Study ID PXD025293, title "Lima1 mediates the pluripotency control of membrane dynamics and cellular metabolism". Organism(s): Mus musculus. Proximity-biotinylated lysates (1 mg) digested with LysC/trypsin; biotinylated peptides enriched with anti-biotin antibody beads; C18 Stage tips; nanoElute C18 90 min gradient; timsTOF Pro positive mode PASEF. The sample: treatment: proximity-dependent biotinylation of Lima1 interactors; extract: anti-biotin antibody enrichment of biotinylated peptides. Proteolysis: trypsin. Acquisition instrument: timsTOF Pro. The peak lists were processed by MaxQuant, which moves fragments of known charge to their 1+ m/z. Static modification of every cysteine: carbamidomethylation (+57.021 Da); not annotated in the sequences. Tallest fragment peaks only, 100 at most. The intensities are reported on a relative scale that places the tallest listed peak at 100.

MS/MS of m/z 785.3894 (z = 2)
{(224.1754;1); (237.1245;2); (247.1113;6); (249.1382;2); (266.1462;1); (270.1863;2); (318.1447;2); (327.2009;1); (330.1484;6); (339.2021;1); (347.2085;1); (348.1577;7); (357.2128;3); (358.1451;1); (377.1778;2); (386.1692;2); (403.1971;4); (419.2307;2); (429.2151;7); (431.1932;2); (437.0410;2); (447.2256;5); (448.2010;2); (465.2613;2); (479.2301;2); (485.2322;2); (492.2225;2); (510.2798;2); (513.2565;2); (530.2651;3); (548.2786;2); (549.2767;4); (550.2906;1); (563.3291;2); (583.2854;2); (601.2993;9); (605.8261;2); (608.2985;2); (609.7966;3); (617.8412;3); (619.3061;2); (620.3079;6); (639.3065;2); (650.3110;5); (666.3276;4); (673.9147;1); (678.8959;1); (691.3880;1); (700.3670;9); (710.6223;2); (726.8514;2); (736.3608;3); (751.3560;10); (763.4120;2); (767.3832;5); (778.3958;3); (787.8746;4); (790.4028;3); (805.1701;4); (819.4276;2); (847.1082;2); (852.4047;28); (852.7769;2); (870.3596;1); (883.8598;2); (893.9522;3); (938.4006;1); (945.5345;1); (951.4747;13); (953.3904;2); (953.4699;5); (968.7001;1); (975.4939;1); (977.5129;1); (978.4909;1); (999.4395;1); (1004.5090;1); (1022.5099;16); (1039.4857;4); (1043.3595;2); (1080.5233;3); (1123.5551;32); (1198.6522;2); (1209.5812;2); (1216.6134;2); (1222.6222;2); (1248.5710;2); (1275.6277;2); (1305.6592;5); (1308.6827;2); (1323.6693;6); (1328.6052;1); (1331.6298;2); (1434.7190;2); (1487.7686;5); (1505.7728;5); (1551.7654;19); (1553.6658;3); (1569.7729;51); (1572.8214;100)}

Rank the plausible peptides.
{"VM(+15.99)TVTAVTTTATSDR": "99%"}

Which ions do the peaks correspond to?
377.1778 y3 +SDR | 650.3110 y6 +TAT | 751.3560 y7 +T | 852.4047 y8 +T | 951.4747 y9 +V | 1022.5099 y10 +A | 1123.5551 y11 +T | 1222.6222 y12 +V | 1323.6693 y13 +T | 247.1113 b2 +VM(+15.99) | 348.1577 b3 +T | 447.2256 b4 +V | 548.2786 b5 +T | 619.3061 b6 +A | 819.4276 b8 +VT | 1004.5090 y10-H2O | 1305.6592 y13-H2O | 726.8514 y14-H2O^2 | 330.1484 b3-H2O | 429.2151 b4-H2O | 530.2651 b5-H2O | 601.2993 b6-H2O | 700.3670 b7-H2O | 419.2307 a4 | 1569.7729 precursor

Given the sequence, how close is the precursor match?
From the calculated m/z, 785.3931, an error of -4.7 ppm follows.

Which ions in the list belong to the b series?
b2, b3, b4, b5, b6 and b8.

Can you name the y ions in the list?
y3, y6, y7, y8, y9, y10, y11, y12 and y13.